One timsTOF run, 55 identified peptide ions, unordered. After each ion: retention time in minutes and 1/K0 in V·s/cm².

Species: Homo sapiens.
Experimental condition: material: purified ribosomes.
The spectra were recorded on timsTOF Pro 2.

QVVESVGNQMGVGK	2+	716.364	41.3	0.985
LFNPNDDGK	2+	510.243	27.5	0.836
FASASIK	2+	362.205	21.3	0.696
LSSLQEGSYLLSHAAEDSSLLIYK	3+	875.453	102.9	0.996
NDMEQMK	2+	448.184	13.7	0.776
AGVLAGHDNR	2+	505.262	10.9	0.837
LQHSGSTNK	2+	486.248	0.6	0.789
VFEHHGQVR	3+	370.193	9.2	0.706
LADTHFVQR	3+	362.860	25.0	0.719
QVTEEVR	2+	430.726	13.4	0.791
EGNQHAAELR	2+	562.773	9.6	0.871
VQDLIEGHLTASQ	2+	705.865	56.0	0.981
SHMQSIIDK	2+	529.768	21.3	0.854
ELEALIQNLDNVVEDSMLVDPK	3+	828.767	105.4	1.044
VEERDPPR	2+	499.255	8.9	0.814
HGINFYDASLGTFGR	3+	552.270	74.9	0.846
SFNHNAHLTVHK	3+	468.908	12.8	0.731
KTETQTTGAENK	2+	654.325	6.3	0.885
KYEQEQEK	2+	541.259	7.3	0.860
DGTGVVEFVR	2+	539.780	61.0	0.868
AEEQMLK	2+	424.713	18.5	0.752
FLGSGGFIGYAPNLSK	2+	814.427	85.2	1.083
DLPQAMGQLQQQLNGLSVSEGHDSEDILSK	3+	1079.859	100.4	1.112
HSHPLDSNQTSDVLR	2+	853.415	25.2	1.067
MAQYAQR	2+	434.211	11.9	0.747
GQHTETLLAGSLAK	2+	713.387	43.8	0.996
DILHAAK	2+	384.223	20.9	0.745
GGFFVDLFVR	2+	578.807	104.3	0.887
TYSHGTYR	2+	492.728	8.9	0.811
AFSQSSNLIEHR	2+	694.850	33.4	0.968
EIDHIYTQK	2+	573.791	22.1	0.873
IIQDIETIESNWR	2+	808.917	79.4	1.047
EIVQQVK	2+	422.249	19.7	0.775
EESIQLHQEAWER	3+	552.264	45.9	0.810
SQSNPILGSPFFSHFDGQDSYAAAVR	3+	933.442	94.0	1.005
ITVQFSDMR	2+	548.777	57.6	0.871
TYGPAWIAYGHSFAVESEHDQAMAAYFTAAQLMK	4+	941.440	103.9	1.160
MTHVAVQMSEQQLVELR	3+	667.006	68.0	0.909
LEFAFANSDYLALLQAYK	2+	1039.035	104.8	1.204
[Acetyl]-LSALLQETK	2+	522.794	46.2	0.854
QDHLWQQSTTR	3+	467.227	23.9	0.727
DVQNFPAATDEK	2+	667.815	38.0	0.925
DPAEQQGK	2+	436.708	7.4	0.759
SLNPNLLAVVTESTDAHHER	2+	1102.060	77.0	1.276
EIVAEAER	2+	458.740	20.9	0.819
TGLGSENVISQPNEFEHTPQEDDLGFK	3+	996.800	75.6	1.025
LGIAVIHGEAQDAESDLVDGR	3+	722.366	70.7	0.902
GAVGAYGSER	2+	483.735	15.6	0.823
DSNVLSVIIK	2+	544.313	85.6	0.860
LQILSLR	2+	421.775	68.3	0.779
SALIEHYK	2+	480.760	21.1	0.822
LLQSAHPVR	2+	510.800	17.3	0.862
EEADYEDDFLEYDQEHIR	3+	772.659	70.9	0.952
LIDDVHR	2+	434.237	18.3	0.784
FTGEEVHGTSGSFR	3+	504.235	29.2	0.801